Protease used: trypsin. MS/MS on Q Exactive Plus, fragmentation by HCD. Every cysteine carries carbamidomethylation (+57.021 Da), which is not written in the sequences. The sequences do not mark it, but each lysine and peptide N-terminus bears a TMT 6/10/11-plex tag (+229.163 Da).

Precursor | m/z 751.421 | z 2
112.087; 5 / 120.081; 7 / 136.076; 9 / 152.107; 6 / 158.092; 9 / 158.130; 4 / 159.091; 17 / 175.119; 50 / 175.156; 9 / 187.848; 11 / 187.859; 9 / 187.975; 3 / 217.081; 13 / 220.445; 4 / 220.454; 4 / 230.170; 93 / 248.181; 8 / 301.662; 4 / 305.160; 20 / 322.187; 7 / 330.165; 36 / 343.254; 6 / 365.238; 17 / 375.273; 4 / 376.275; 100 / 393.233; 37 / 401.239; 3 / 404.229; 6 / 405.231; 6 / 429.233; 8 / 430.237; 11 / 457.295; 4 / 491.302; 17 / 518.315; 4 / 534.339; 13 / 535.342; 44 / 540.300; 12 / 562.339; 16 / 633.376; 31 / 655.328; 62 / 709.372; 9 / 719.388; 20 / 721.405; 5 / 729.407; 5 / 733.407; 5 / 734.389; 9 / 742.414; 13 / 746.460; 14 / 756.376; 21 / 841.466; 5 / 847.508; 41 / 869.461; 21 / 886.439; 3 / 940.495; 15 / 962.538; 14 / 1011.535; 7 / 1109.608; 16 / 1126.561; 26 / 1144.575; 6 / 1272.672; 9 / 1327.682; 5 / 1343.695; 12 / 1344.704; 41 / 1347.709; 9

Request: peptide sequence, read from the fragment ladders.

For precursor m/z 751.421 and charge 2+: neutral mass 1500.827 Da.

y series, read from the C-terminus, starting from water plus a proton (19.018):
y1 376.275: +357.257 = K(+229.16)
y2 491.302: +115.027 = D
y3 562.339: +71.037 = A
y4 633.376: +71.037 = A
y5 746.460: +113.084 = L/I
y6 847.508: +101.048 = T
y7 962.538: +115.030 = D
y8 1109.608: +147.070 = F
Step from the last y ion to MH+: 392.23 = Y with the terminal +229.16

The b ladder begins at 1.007 (a proton) and is read from the N-terminus:
b1 393.233: +392.226 = Y with the terminal +229.16
b2 540.300: +147.067 = F
b3 655.328: +115.028 = D
b4 756.376: +101.048 = T
b5 869.461: +113.085 = L/I
b6 940.495: +71.034 = A
b7 1011.535: +71.040 = A
b8 1126.561: +115.026 = D
End of the b ladder to MH+ - H2O: 357.26 = K(+229.16)

YFDTIAADK is the matched peptide, and its calculated mass is 1500.823 Da. Note that the steps do not separate L from I.

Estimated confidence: 0.99
Fragment annotation: 376.275: y1, 491.302: y2, 562.339: y3, 633.376: y4, 746.460: y5, 847.508: y6, 962.538: y7, 1109.608: y8, 393.233: b1, 540.300: b2, 655.328: b3, 756.376: b4, 869.461: b5, 940.495: b6, 1011.535: b7, 1126.561: b8, 365.238: a1, 841.466: a5, 742.414: precursor-H2O++, 217.081: int DT, 330.165: int DTI, 120.081: Imm-F, 136.076: Imm-Y, 230.170: intact tag